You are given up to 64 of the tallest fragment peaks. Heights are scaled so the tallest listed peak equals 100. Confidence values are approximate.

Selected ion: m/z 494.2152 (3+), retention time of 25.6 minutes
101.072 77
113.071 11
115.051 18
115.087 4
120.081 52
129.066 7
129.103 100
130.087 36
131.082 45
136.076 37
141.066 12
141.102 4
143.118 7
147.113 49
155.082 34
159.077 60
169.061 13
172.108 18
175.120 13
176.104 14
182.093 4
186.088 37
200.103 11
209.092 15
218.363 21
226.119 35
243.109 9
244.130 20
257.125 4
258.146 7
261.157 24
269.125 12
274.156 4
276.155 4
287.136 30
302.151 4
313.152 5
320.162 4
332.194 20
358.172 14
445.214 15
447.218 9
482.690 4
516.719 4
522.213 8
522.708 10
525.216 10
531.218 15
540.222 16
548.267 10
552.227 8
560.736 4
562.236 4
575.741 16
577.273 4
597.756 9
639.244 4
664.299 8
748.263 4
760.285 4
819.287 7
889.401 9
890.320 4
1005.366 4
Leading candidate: none found
Precursor neutral mass: 1479.624 Da

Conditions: Organism(s): Homo sapiens. Sample details: material: HDL from plasma; clinical group: hemodialysis, non-diabetic. Digestion protease: trypsin. Measurements were performed with Q Exactive as the instrument.